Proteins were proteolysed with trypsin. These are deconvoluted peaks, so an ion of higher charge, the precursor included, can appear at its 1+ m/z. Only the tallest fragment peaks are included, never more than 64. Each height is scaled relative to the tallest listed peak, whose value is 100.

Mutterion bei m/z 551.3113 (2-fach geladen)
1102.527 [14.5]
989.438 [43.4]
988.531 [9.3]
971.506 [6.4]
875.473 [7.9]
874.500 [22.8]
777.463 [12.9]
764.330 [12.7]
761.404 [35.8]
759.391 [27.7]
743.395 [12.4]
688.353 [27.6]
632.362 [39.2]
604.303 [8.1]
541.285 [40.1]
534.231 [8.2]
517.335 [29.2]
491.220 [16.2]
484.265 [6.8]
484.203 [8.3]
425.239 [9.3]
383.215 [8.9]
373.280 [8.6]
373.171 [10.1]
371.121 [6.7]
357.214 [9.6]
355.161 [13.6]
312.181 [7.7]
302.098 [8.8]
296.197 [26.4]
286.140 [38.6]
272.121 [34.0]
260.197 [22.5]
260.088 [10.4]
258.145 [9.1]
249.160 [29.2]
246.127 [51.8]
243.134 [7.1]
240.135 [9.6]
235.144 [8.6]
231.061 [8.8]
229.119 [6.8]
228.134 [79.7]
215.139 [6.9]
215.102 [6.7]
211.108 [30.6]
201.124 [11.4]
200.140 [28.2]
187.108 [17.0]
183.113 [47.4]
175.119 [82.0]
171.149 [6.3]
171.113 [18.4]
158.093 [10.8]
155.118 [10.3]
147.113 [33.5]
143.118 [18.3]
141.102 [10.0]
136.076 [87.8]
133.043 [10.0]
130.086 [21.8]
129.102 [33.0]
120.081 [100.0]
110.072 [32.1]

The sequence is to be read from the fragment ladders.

Neutral precursor mass: 1100.608 Da, from m/z 551.3113 at charge 2+.

y ions read from the C-terminal end; the starting point is water plus a proton (19.018):
y1 147.113: +128.095 = K
y2 260.197: +113.084 = L/I
y3 373.280: +113.083 = L/I
y5 517.335: +144.055 = a gap (could be G + S, in either order)
y6 632.362: +115.027 = D
y7 761.404: +129.042 = E
y9 988.531: +227.127 = a gap (could be A + R, or L/I + N, or Q + V, in either order)
Step from the last y ion to MH+: 113.08 = L/I

These singly charged ions give only part of the sequence: L{227.127}ED{144.055}LLK. Each L may be isoleucine.

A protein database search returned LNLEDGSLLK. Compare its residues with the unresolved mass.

227.127 Da is NL, whose residues add up to 227.127.
144.055 Da is GS, whose residues add up to 144.053.
Its calculated mass is 1100.608 Da, and the precursor gives 1100.608.

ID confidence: confident, 99%
Fragment matches: 228.134 b(2), 632.362 y(6), 761.404 y(7), 147.113 y(1), 129.102 y(1)-H2O, 211.108 b(2)-NH3, 517.335 y(5), 200.140 a(2), 260.197 y(2), 130.086 y(1)-NH3, 743.395 y(7)-H2O, 260.088 internal DGS, 373.171 internal DGSL, 240.135 internal GSL-H2O, 988.531 y(9), 258.145 internal GSL, 302.098 internal EDG, 373.280 y(3), 971.506 y(9)-NH3